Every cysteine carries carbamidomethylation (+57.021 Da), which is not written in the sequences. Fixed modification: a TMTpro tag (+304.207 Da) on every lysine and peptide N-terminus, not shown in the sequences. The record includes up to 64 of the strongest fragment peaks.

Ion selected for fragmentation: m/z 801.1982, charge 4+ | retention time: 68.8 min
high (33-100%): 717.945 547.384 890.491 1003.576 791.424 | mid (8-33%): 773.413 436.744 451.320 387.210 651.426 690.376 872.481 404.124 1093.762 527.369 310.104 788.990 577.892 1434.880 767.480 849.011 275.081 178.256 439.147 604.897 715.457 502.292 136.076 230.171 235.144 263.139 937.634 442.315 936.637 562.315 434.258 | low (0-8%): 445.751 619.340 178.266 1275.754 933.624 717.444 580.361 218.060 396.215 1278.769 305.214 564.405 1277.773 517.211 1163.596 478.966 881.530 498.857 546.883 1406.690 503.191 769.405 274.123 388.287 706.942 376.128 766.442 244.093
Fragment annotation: y1 = 451.320; y2 = 564.405; y3^2 = 498.857; y4 = 1093.762; y4^2 = 547.384; y5^2 = 604.897; y7 = 1434.880; y7^2 = 717.945; y7^3 = 478.966; y8^2 = 767.480; y9^2 = 849.011; b1 = 434.258; b2 = 562.315; b3 = 619.340; b4 = 690.376; b5 = 791.424; b6 = 890.491; b7 = 1003.576; b8 = 1163.596; b11 = 1406.690; b5-H2O = 773.413; b6-H2O = 872.481; CG internal = 218.060; VY-CO internal = 235.144; GGE internal = 244.093; VY internal = 263.139; LC internal = 274.123; CGG internal = 275.081; CGGE internal = 404.124; imm(Y) = 136.076; whole tag = 305.214
Assignment: EQGATVLCGGEVYVPEDPKLK
Certainty: 99%
Modified residues: only the fixed ones
Monoisotopic mass: 3200.7573 Da
Error: +2.0 ppm
Matched intensity: 65%
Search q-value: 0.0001
Source protein: 4-trimethylaminobutyraldehyde dehydrogenase (Aldh9a1, Q9JLJ2)
Position in protein: 348-368
Protein's organism: Mus musculus
Observed mass: 3200.764 Da

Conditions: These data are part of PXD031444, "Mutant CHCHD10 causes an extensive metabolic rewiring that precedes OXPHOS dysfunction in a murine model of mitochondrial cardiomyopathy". Taxonomy: Mus musculus. Conditions of this sample: material: heart. Proteins were digested with trypsin. MS/MS on Orbitrap Fusion Lumos, fragmentation by HCD.